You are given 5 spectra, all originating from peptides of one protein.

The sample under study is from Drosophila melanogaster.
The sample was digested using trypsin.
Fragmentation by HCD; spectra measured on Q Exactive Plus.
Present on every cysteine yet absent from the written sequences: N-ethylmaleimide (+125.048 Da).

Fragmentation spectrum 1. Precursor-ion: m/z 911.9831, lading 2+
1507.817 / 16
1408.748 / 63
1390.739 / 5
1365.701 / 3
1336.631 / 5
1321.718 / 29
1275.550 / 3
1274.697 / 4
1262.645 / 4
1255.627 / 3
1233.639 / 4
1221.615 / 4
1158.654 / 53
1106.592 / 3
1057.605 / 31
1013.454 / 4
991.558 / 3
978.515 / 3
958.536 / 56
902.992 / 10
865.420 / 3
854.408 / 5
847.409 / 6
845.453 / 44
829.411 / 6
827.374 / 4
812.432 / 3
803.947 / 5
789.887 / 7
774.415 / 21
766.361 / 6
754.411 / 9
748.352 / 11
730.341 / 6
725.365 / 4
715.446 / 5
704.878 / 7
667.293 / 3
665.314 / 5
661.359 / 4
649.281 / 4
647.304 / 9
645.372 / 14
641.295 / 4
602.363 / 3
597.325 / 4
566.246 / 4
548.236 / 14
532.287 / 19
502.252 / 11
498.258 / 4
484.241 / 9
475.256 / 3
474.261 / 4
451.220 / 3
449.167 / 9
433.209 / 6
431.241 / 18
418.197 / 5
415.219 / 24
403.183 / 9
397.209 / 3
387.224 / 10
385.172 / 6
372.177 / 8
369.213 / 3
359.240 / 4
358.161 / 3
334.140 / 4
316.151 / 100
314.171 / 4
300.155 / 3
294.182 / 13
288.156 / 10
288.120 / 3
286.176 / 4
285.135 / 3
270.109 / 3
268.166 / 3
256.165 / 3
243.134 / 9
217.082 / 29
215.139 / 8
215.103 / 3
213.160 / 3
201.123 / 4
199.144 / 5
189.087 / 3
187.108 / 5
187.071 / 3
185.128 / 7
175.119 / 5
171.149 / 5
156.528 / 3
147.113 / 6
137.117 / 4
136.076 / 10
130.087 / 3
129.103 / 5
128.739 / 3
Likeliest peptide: TDVVSYTVLAELTHFK [0.99]
Labelled peaks: 129.103 y1-H2O+, 130.087 y1-NH3+, 136.076 Y immonium, 147.113 y1+, 171.149 internal VV-CO, 185.128 internal LA, 187.108 internal VS, 189.087 a2+, 199.144 internal VV, 201.123 internal TV, 213.160 internal VL, 215.103 internal DV, 215.139 internal LT, 217.082 b2+, 243.134 internal EL, 268.166 internal VVS-H2O, 285.135 internal HF, 286.176 internal VVS, 288.156 a3+, 294.182 y2+, 314.171 internal DVV, 316.151 b3+, 387.224 a4+, 397.209 b4-H2O+, 415.219 b4+, 431.241 y3+, 451.220 internal VSYT, 484.241 b5-H2O+, 502.252 b5+, 532.287 y4+, 645.372 y5+, 647.304 b6-H2O+, 661.359 y11++, 665.314 b6+, 704.878 y12++, 748.352 b7-H2O+, 754.411 y13++, 766.361 b7+, 774.415 y6+, 803.947 y14++, 845.453 y7+, 958.536 y8+, 978.515 b9+, 1057.605 y9+, 1158.654 y10+, 1321.718 y11+, 1390.739 y12-H2O+, 1408.748 y12+, 1507.817 y13+

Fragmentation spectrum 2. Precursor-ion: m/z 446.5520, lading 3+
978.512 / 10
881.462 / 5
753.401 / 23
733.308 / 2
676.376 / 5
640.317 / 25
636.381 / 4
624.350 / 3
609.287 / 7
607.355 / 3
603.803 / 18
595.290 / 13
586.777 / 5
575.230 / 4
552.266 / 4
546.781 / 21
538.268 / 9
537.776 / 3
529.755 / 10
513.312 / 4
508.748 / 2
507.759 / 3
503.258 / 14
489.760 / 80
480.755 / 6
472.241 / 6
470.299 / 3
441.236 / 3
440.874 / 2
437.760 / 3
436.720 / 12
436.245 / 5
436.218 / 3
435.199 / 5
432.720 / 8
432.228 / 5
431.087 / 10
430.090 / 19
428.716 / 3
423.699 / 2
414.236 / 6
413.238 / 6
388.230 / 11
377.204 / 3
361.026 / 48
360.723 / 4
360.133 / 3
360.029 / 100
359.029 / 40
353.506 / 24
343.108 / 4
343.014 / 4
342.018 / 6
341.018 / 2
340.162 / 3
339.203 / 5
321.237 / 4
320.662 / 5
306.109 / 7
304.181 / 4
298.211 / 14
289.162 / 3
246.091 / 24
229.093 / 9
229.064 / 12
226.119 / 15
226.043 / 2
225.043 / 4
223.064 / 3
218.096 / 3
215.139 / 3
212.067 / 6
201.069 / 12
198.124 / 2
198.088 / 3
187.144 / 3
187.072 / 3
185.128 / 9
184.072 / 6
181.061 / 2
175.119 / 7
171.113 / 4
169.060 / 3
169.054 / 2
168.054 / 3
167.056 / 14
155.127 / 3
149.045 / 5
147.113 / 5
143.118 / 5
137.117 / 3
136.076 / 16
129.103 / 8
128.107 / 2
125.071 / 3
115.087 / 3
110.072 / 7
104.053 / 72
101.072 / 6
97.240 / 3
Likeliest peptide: MNNPQLHDVNR [0.99]
Labelled peaks: 101.072 Q immonium, 104.053 M immonium, 110.072 H immonium, 175.119 y1+, 198.124 internal PQ-CO, 218.096 a2+, 226.119 internal PQ, 229.064 b2-NH3+, 229.093 internal NN, 246.091 b2+, 289.162 y2+, 320.662 y5++, 339.203 internal PQL, 340.162 internal NPQ, 343.108 b3-NH3+, 360.133 b3+, 377.204 y6++, 388.230 y3+, 432.228 y7-H2O++, 432.720 y7-NH3++, 440.874 p-NH3+++, 441.236 y7++, 480.755 y8-H2O++, 489.760 y8++, 503.258 y4+, 537.776 y9-H2O++, 538.268 y9-NH3++, 546.781 y9++, 595.290 y10-NH3++, 603.803 y10++, 640.317 y5+, 753.401 y6+, 881.462 y7+, 978.512 y8+

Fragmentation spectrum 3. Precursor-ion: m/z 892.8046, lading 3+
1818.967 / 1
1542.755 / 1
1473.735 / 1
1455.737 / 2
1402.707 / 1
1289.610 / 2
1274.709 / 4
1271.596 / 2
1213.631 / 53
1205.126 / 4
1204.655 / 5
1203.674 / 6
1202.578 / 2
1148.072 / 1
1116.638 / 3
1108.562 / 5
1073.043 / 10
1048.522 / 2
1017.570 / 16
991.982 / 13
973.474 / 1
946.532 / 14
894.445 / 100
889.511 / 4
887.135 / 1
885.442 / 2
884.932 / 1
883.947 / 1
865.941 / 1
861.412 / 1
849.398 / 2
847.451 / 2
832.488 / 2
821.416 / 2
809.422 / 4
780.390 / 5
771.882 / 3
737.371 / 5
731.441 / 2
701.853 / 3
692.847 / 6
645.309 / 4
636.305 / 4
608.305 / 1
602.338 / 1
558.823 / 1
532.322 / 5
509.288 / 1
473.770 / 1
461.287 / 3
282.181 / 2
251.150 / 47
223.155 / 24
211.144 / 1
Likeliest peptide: HLPIAPNDDTQSLASVAGGTGAAGTVKK [0.99]
Labelled peaks: 211.144 internal LP, 223.155 a2+, 251.150 b2+, 282.181 internal PIA, 461.287 b4+, 473.770 y11++, 509.288 y12++, 532.322 b5+, 558.823 y13++, 602.338 y14++, 608.305 internal PIAPND, 636.305 b12-H2O++, 645.309 b12++, 692.847 b13-H2O++, 701.853 b13++, 731.441 y8+, 737.371 b14++, 771.882 b15-H2O++, 809.422 y26+++, 821.416 b16-H2O++, 832.488 y9+, 865.941 b17++, 885.442 b18-H2O++, 887.135 p-NH3+++, 889.511 y10+, 894.445 b18++, 946.532 y11+, 973.474 b9+, 1017.570 y12+, 1108.562 y24++, 1116.638 y13+, 1202.578 b11+, 1203.674 y14+, 1205.126 y26-NH3++, 1213.631 y26++, 1271.596 b12-H2O+, 1274.709 y15+, 1289.610 b12+, 1402.707 b13+, 1473.735 b14+, 1542.755 b15-H2O+, 1818.967 y20+

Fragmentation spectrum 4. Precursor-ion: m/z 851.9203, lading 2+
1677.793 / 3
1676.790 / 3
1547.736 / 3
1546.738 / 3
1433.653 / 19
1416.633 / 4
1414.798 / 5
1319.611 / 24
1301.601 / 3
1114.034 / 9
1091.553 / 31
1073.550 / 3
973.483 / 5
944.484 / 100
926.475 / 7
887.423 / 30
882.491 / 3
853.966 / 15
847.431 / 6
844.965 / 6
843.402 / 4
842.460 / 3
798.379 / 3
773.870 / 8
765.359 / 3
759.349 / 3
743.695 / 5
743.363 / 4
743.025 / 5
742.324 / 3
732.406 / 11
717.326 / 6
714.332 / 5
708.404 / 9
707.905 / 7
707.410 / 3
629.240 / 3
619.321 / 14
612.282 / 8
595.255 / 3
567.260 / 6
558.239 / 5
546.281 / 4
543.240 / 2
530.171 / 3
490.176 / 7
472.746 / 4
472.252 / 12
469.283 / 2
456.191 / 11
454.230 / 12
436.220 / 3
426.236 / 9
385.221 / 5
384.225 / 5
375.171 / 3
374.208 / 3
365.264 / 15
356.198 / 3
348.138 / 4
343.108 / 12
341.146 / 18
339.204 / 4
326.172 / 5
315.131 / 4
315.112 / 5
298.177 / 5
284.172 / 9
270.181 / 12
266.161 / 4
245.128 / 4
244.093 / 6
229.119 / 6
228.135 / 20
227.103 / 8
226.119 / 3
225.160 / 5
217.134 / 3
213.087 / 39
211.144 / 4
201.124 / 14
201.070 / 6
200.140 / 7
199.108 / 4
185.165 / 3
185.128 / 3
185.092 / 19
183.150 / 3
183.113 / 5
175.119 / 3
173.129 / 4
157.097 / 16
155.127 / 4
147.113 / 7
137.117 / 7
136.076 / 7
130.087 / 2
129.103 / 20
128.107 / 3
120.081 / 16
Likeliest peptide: GVLNCFPDIFSTHK [0.99]
Labelled peaks: 120.081 F immonium, 129.103 a2+, 130.087 y1-NH3+, 147.113 y1+, 157.097 b2+, 185.092 internal PD-CO, 200.140 internal LN-CO, 201.124 internal DI-CO, 213.087 internal PD, 217.134 internal FP-CO, 228.135 internal LN, 229.119 internal DI, 245.128 internal FP, 266.161 y2-H2O+, 270.181 b3+, 284.172 y2+, 315.112 internal NC-CO, 326.172 internal PDI, 343.108 internal NC, 384.225 b4+, 385.221 y3+, 456.191 internal LNC, 472.252 y4+, 472.746 y8++, 490.176 internal NCF, 546.281 y9++, 595.255 b5-NH3+, 612.282 b5+, 619.321 y5+, 717.326 y11++, 732.406 y6+, 742.324 b6-NH3+, 759.349 b6+, 765.359 y12-NH3++, 773.870 y12++, 843.402 p-NH3++, 847.431 y7+, 926.475 y8-H2O+, 944.484 y8+, 1073.550 y9-H2O+, 1091.553 y9+, 1301.601 b11-NH3+, 1319.611 y10+, 1416.633 y11-NH3+, 1433.653 y11+, 1546.738 y12+, 1547.736 y12+ isotope

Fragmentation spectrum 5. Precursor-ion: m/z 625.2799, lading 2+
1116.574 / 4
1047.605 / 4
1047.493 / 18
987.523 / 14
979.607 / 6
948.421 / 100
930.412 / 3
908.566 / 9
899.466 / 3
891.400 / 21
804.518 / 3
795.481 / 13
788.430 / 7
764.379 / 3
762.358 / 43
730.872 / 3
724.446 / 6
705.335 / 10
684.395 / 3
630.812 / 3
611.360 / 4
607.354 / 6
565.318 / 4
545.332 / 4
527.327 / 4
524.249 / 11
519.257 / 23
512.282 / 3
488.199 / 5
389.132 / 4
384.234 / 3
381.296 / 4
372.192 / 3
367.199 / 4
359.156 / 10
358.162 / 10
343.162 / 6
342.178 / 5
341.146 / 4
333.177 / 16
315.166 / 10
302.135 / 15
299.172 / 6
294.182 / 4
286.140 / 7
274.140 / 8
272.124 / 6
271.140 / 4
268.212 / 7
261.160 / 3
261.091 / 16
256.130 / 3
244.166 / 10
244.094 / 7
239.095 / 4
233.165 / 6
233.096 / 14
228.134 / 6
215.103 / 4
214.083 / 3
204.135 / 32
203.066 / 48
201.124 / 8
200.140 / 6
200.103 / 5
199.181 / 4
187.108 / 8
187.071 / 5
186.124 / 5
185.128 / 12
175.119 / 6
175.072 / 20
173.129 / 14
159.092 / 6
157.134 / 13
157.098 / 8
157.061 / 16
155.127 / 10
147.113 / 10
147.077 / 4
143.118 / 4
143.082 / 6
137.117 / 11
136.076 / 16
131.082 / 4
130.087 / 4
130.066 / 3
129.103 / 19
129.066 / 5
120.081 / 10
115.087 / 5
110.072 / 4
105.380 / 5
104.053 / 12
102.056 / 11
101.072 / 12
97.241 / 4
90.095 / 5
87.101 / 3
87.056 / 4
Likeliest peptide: SDVGEGWWEGK [0.99]
Labelled peaks: 102.056 E immonium, 129.103 y1-H2O+, 130.087 y1-NH3+, 147.113 y1+, 157.098 internal VG, 159.092 W immonium, 175.072 a2+, 186.124 y2-H2O+, 187.071 internal GE, 187.108 y2-NH3+, 203.066 b2+, 204.135 y2+, 215.103 internal DV, 244.094 internal GEG, 272.124 internal DVG, 274.140 a3+, 286.140 internal VGE, 302.135 b3+, 315.166 y3-H2O+, 333.177 y3+, 341.146 b4-H2O+, 343.162 internal VGEG, 359.156 b4+, 488.199 b5+, 519.257 y4+, 524.249 y9++, 705.335 y5+, 762.358 y6+, 891.400 y7+, 930.412 y8-H2O+, 948.421 y8+, 1047.493 y9+

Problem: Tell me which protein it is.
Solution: Sorting nexin (SH3PX1, Q9NCC3).

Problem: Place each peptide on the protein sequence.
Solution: SDVGEGWWEGK (33-43), HLPIAPNDDTQSLASVAGGTGAAGTVKK (146-173), GVLNCFPDIFSTHK (470-483), MNNPQLHDVNR (501-511), TDVVSYTVLAELTHFK (513-528).

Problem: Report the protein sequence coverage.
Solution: The sequence coverage is 80 of 565 residues, equal to 14%.